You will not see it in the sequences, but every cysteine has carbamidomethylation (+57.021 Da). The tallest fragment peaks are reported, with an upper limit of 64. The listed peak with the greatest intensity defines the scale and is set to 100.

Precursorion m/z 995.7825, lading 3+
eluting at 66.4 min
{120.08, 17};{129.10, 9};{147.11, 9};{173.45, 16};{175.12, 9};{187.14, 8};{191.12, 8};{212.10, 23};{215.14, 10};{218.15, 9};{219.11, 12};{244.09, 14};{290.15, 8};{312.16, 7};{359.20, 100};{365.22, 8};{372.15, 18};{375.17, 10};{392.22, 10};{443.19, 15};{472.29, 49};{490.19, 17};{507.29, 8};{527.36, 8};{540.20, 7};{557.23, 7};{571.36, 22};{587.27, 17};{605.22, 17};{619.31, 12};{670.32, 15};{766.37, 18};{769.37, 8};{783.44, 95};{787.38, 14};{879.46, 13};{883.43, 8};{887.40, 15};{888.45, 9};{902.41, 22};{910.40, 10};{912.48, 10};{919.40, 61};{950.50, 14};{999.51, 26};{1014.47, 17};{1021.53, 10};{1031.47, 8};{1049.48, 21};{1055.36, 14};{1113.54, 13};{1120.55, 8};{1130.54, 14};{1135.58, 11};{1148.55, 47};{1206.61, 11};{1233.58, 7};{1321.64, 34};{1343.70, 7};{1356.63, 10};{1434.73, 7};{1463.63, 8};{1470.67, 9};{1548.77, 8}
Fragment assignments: 175.12 -> y1 +R | 359.20 -> y3 +PS | 472.29 -> y4 +L | 571.36 -> y5 +V | 783.44 -> y7 +PD | 392.22 -> y7 2+ | 912.48 -> y8 +E | 999.51 -> y9 +S | 1233.58 -> y11 +SM(+15.99) | 1463.63 -> y13 +DD | 919.40 -> y16 2+ +PNY | 587.27 -> b5 | 787.38 -> b7 +TV | 902.41 -> b8 +D | 1049.48 -> b9 +F | 1148.55 -> b10 +V | 887.40 -> y16-CH4SO 2+ | 910.40 -> y16-H2O 2+ | 769.37 -> b7-H2O | 1031.47 -> b9-H2O | 1130.54 -> b10-H2O | 1120.55 -> a10 | 212.10 -> PN internal | 312.16 -> PDV internal | 375.17 -> PNY internal | 490.19 -> PNYD internal | 605.22 -> PNYDD internal | 120.08 -> F immonium
Proposed peptide: DLDKDTVDFVPNYDDSM(+15.99)SEPDVLPSR
Confidence in the match: 0.99
Also possible: none
Modifications: oxidation on M17; Chemical formula: C127H193N31O50S; Calculated mass: 2984.3233 Da; Bond coverage: 14 of 25; Species: Sulfurospirillum multivorans; Neutral mass: 2984.326 Da

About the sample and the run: Species listed for the study: Sulfurospirillum multivorans and Sulfurospirillum cavolei NBRC 109482. Experimental condition: material: cells; extract: crude extract, short SDS gel cleanup. Digested with trypsin. MS instrument: Orbitrap Fusion | fragmentation: HCD.